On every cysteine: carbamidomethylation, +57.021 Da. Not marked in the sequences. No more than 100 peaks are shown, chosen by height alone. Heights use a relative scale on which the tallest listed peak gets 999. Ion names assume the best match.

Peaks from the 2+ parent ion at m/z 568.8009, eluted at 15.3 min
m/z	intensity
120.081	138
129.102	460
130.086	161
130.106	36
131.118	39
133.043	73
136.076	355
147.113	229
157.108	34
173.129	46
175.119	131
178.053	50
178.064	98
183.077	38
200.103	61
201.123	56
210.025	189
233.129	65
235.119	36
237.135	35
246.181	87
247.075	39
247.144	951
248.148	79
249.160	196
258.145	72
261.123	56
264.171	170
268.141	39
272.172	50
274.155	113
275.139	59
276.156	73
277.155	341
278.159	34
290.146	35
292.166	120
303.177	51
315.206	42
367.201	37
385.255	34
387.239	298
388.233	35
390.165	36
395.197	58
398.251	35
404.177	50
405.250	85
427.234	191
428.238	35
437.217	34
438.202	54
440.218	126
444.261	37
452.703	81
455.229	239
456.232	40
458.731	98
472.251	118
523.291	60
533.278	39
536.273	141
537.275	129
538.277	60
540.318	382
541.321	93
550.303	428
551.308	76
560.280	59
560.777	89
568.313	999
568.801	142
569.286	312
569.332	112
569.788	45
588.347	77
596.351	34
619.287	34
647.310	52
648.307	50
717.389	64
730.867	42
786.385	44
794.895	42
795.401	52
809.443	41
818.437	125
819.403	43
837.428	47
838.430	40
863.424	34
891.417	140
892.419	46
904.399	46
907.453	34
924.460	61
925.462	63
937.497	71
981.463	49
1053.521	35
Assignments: y1-H2O = 129.102, y1-NH3 = 130.086, y1-H2O 13C = 130.106, y1 = 147.113, b2-NH3 = 183.077, b2 = 200.103, y2 = 246.181, y9++ = 533.278, p++ = 568.801, y7 = 809.443, a8 = 863.424, b8 = 891.417, b8 13C = 892.419, y8 = 937.497
Likeliest peptide: AQQLAEVEVK with a sodium ion in place of a proton (+21.982 Da) (unlocalised), 40% / another sequence or form, 60%

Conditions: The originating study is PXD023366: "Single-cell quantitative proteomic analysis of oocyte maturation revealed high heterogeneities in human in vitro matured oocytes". Origin (species): Homo sapiens. Recorded for this sample: material: oocyte (single cell); time: germinal vesicle stage; treatment: none (immature). Enzymatic digestion was performed using trypsin. MS instrument: Q Exactive HF | fragmentation: HCD.